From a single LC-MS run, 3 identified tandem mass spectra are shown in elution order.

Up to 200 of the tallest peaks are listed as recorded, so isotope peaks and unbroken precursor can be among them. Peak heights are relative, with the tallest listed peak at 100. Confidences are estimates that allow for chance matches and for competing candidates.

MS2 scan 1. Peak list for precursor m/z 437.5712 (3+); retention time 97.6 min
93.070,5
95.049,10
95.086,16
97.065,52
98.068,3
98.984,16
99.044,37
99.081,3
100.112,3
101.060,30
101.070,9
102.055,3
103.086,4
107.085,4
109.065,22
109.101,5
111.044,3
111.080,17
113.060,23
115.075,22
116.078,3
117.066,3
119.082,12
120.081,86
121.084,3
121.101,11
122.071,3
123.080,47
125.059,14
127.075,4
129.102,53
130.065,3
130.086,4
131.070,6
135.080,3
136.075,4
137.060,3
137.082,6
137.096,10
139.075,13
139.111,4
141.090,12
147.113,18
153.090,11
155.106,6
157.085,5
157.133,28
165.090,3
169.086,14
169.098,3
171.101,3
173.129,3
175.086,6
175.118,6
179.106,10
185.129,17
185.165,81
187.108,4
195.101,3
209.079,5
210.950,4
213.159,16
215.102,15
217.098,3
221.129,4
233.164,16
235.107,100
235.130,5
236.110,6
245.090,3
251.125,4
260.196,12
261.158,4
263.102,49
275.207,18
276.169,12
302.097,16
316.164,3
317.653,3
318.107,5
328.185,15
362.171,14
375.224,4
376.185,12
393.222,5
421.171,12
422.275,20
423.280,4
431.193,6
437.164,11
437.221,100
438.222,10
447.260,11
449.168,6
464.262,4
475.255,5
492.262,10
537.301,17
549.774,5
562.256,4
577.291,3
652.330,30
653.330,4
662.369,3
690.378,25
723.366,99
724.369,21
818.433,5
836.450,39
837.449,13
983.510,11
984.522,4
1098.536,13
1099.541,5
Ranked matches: {"IVDFLADDFKK": "99%"}
Calculated mass: 1309.6918 Da | Precursor error: -0.0 ppm | Share of listed intensity explained: 39% | Order not fixed by the main ion series: I1-V2
Interpreted peaks:
* 723.366 = y6
* 120.081 = immonium F
* 185.165 = a2
* 129.102 = y1-18
* 836.450 = y7
* 652.330 = y5
* 724.369 = y6 13C
* 422.275 = y3
* 147.113 = y1
* 275.207 = y2
* 537.301 = y4
* 213.159 = b2
* 302.097 = internal-ADD
* 328.185 = b3
* 362.171 = internal-VDF
* 1098.536 = y9
* 837.449 = y7 13C
* 376.185 = internal-DFL
* 983.510 = y8
* 447.260 = a4
* 492.262 = y8(2+)
* 449.168 = internal-ADDF
* 549.774 = y9(2+)
* 475.255 = b4
* 1099.541 = y9 13C
* 818.433 = y7-18
* 130.086 = y1-17
* 423.280 = y3 13C
* 653.330 = y5 13C
* 984.522 = y8 13C
* 121.084 = immonium F 13C

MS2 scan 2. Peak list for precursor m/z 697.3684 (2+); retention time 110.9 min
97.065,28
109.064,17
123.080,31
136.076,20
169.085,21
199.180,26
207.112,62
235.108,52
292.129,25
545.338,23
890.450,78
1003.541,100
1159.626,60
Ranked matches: {"AYGVLTEDGISLR": "90%"}
Calculated mass: 1392.7249 Da | Precursor error: -1.9 ppm | Share of listed intensity explained: 77% | Order not fixed by the main ion series: A1-Y2, T6-D8, G9-R13
Interpreted peaks:
* 1003.541 = y9
* 890.450 = y8
* 207.112 = a2
* 1159.626 = y11
* 235.108 = b2
* 292.129 = b3
* 545.338 = y5
* 136.076 = immonium Y

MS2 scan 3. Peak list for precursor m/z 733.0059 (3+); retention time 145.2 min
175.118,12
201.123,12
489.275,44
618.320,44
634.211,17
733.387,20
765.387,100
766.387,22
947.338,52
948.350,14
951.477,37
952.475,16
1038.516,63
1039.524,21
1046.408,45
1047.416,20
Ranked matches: {"AGEM[Oxidation]NDPSEVLSSVFESLNR": "90%"}
Calculated mass: 2196.0005 Da | Precursor error: -2.1 ppm | Share of listed intensity explained: 94% | Source protein: USP domain-containing protein (CHLRE_12g508250v5, A0A2K3D2Q9) | Order not fixed by the main ion series: A1-D6, P7-E9, S13-V14, S17-N19
Interpreted peaks:
* 765.387 = y6
* 1038.516 = y9
* 947.338 = b9
* 1046.408 = b10
* 489.275 = y4
* 618.320 = y5
* 951.477 = y8
* 766.387 = y6 13C
* 1039.524 = y9 13C
* 1047.416 = b10 13C
* 634.211 = b6
* 952.475 = y8 13C
* 201.123 = internal-LS
* 175.118 = y1

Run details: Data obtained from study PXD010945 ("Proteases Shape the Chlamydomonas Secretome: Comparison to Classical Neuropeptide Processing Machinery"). Species: Chlamydomonas reinhardtii. Soluble mating secretome separated by SDS-PAGE, gel slices in-gel digested with trypsin; nanoUPLC C18 reversed-phase, 3-35% acetonitrile gradient, Orbitrap Fusion DDA; Mascot search. Cleavage enzyme: trypsin. What were the spectra measured on? Orbitrap Fusion.